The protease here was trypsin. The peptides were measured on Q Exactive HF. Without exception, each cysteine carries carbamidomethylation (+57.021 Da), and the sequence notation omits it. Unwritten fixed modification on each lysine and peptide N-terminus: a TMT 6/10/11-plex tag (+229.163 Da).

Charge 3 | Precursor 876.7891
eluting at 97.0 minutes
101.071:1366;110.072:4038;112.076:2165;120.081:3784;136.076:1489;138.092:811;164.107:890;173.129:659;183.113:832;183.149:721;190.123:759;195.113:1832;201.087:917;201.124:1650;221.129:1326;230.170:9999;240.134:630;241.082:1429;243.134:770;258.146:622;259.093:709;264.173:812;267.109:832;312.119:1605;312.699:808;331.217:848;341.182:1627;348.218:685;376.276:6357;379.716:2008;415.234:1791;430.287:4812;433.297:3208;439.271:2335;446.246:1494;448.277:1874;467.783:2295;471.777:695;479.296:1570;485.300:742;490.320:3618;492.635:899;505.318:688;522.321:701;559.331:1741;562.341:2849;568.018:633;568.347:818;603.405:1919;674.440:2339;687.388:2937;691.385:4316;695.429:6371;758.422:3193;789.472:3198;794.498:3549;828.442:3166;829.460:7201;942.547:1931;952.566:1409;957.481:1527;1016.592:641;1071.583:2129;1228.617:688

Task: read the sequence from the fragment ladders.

Charge 3+ and m/z 876.7891 put the neutral mass of the precursor at 2627.345 Da.

Here is the y series, read from the C-terminus and starting from water plus a proton (19.018):
y1 376.276: +357.258 = K(+229.16)
y2 433.297: +57.021 = G
y3 562.341: +129.044 = E
y4 691.385: +129.044 = E
y5 828.442: +137.057 = H
y6 957.481: +129.039 = E
What remains between the final y ion and the whole peptide (MH+)? 1670.87 = a gap of unknown composition

From the N-terminus, the b series, with one proton (1.007) as its origin:
b2 446.246: +445.239 = a gap that fits D + T, or E + S, after taking off the terminal +229.16 (order open)
b3 559.331: +113.085 = L/I
b4 687.388: +128.057 = Q
b5 758.422: +71.034 = A
b6 829.460: +71.038 = A
b7 942.547: +113.087 = L/I
b8 1071.583: +129.036 = E

b 1071.583 plus y 957.481 differs from the neutral mass plus two protons by 600.30 = a gap of unknown composition

Sequence with mass gaps: <gap 445.239>LQAALE<gap 600.30>EHEEGK. Leu and Ile weigh the same, so both are written L.

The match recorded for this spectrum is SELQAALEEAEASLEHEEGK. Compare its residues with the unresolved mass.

445.239: (+229.16)-SE, 445.238 by calculation
600.30: EAEASL, 600.276 by calculation
Its calculated mass is 2627.333 Da, and the precursor gives 2627.345.

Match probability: 99%
Fragment annotation: 101.071 [imm(Q)], 110.072 [imm(H)], 230.170 [tag ion], 376.276 [y1], 433.297 [y2], 446.246 [b2], 559.331 [b3], 562.341 [y3], 687.388 [b4], 691.385 [y4], 758.422 [b5], 828.442 [y5], 829.460 [b6], 942.547 [b7], 957.481 [y6], 1071.583 [b8]